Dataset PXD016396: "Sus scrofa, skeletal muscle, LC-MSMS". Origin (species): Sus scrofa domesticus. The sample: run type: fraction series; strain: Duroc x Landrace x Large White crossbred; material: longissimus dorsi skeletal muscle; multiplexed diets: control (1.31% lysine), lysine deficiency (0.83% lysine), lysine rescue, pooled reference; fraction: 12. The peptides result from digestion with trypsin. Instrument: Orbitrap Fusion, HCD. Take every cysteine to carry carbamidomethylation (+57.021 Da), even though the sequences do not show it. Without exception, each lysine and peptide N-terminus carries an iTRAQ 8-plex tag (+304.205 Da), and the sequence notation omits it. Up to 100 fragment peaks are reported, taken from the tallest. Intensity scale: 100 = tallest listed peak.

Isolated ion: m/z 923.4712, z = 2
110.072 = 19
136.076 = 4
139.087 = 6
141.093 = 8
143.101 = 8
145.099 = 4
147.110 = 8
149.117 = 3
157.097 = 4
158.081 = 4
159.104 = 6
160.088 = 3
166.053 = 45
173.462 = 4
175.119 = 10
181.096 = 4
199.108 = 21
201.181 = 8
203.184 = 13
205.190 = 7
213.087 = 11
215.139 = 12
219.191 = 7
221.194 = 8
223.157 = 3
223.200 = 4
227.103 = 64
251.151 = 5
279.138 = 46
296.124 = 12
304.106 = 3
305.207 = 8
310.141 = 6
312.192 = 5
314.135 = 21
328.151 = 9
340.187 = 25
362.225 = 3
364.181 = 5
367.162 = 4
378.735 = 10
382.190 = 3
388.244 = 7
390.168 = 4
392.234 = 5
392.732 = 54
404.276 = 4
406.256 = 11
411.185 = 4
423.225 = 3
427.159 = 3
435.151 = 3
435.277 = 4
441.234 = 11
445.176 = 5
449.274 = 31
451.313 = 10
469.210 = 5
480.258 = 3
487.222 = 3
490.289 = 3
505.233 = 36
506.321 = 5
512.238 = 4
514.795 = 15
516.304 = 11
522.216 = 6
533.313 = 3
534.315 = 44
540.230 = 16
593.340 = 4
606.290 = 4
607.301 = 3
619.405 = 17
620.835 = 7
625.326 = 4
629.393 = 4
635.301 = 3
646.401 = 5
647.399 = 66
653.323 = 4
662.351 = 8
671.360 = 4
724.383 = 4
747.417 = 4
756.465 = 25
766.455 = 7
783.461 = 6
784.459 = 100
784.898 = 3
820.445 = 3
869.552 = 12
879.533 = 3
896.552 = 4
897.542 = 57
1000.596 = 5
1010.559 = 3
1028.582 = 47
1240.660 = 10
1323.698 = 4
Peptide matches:
* TQIHIMPDTPEIM[Oxidation] [confident, 99%]
Modifications: oxidation on M13 | Formula: C73[13C]7H132N19[15N]O25S2 | Backbone bonds with an ion: 10 of 12 | Peptide ends: one end was not made by the enzyme
Fragment assignments:
b4 784.459
b3 647.399
internal PE 227.103
b5 897.542
b6 1028.582
y2 279.138
y1 166.053
b2 534.315
y4 505.233
a4 756.465
internal PEI 340.187
internal TP 199.108
internal PDT 314.135
imm H 110.072
a3 619.405
internal PDTPE 540.230
b6++ 514.795
a5 869.552
internal PDT-H2O 296.124
y2-CH4SO 215.139
y4-CH4SO 441.234
internal PD 213.087
b1 406.256
b2-H2O 516.304
b8 1240.660
internal TPE 328.151
b9-H2O++ 662.351
b4-H2O 766.455
b8++ 620.835
internal TPE-H2O 310.141
a2 506.321
internal IH 251.151
internal MPDT 445.176
y3-H2O 390.168
b3-H2O 629.393
b9++ 671.360
b9-H2O 1323.698
internal TP-H2O 181.096
internal PDTP 411.185
b6-H2O 1010.559
internal IH-CO 223.157
b5-H2O 879.533
y4-H2O 487.222
internal HIM 382.190